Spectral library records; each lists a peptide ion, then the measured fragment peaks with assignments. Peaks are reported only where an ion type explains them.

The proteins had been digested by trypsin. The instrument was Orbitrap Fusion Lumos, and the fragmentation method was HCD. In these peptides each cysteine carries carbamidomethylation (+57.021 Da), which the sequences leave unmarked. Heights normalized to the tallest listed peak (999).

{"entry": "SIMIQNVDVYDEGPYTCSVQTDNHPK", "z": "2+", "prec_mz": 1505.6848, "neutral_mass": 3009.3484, "ms2": [[173.129, 465, "a2"], [201.124, 739, "b2"], [214.119, 97, "internal NV"], [217.137, 227, "internal IM-CO"], [242.150, 242, "internal IQ"], [243.109, 254, "internal QN"], [244.166, 295, "y2"], [245.132, 183, "internal IM"], [252.110, 189, "internal NH"], [329.146, 132, "internal NVD"], [332.164, 999, "b3"], [342.178, 185, "internal QNV"], [356.193, 169, "internal IQN"], [373.192, 204, "internal MIQ"], [381.225, 165, "y3"], [417.254, 96, "a4"], [445.249, 254, "b4"], [455.262, 85, "internal IQNV"], [457.205, 228, "internal QNVD"], [487.234, 135, "internal MIQN"], [495.269, 418, "y4"], [573.308, 95, "b5"], [610.295, 187, "y5"], [670.324, 161, "b6-NH3"], [687.351, 120, "b6"], [711.344, 353, "y6"], [768.409, 79, "b7-H2O"], [769.395, 118, "b7-NH3"], [786.420, 184, "b7"], [821.392, 92, "y7-H2O"], [822.378, 195, "y7-NH3"], [839.403, 346, "y7"], [938.472, 163, "y8"], [1025.505, 260, "y9"], [1185.533, 255, "y10"], [1286.583, 237, "y11"], [1546.698, 295, "y13"], [1586.701, 106, "y14-NH3"], [1603.719, 521, "y14"], [1714.750, 125, "y15-H2O"], [1732.763, 247, "y15"], [1847.789, 218, "y16"], [2010.857, 218, "y17"], [2224.954, 85, "y19"]]}
Est. probability: 0.99

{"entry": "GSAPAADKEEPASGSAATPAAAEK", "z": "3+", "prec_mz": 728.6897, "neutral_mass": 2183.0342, "ms2": [[129.103, 212, "y1-H2O"], [145.061, 169, "b2"], [147.113, 110, "y1"], [198.088, 350, "b3-H2O"], [216.099, 78, "b3"], [240.135, 301, "internal APA"], [256.131, 103, "internal SAP"], [276.157, 138, "y2"], [311.173, 189, "internal APAA"], [347.194, 96, "y3"], [355.163, 217, "internal PAAD"], [418.231, 107, "y4"], [440.216, 164, "internal PAAAE"], [483.257, 159, "internal PAADK"], [502.212, 94, "internal DKEE"], [518.243, 93, "b11-H2O++"], [527.250, 82, "b11++"], [586.322, 999, "y6"], [597.276, 101, "b13-H2O++"], [612.301, 88, "internal PAADKE"], [687.369, 407, "y7"], [740.394, 113, "y8-H2O"], [758.407, 683, "y8"], [827.388, 90, "b9"], [829.443, 221, "y9"], [916.476, 202, "y10"], [956.434, 373, "b10"], [973.500, 340, "y11"], [1042.513, 100, "y12-H2O"], [1060.534, 289, "y12"], [1124.515, 86, "b12"], [1131.566, 116, "y13"], [1228.618, 210, "y14"], [1357.652, 81, "y15"]]}
Est. probability: 0.99